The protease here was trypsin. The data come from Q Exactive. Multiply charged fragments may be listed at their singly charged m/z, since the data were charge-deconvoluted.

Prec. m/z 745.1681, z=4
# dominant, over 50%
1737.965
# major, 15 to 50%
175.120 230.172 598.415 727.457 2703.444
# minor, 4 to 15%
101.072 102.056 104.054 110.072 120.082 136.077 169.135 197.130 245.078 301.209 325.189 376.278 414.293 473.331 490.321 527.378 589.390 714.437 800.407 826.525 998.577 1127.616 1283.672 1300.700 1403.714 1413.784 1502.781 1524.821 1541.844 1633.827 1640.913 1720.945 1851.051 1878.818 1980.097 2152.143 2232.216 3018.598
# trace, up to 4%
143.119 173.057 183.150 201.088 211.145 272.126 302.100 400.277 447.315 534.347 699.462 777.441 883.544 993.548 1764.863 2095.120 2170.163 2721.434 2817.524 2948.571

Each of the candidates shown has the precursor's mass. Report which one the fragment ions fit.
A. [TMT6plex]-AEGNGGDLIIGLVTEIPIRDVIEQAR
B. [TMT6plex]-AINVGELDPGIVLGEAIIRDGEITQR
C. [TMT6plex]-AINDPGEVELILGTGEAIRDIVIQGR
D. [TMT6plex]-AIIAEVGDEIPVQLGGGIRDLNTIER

D, namely [TMT6plex]-AIIAEVGDEIPVQLGGGIRDLNTIER. Ion matches (b and y): 2 for A, 3 for B, 3 for C and 19 for D.

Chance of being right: 99%
Fragment matches: Q immonium at 101.072 | E immonium at 102.056 | int PV-28 at 169.135 | int GD at 173.057 | y1 at 175.120 | int IP-28 at 183.150 | int PV at 197.130 | int AE at 201.088 | int IP at 211.145 | intact tag at 230.172 | int DE at 245.078 | int VGD at 272.126 | b1 at 301.209 | int GDE at 302.100 | int PVQ at 325.189 | b2 at 414.293 | b3 at 527.378 | b4 at 598.415 | a5 at 699.462 | b5 at 727.457 | b6 at 826.525 | b7 at 883.544 | b8 at 998.577 | b9 at 1127.616 | y12-17 at 1283.672 | y12 at 1300.700 | y13 at 1413.784 | y14-17 at 1524.821 | y14 at 1541.844 | y15 at 1640.913 | y16-17 at 1720.945 | y16 at 1737.965 | y17 at 1851.051 | y18 at 1980.097 | y19 at 2095.120 | y20 at 2152.143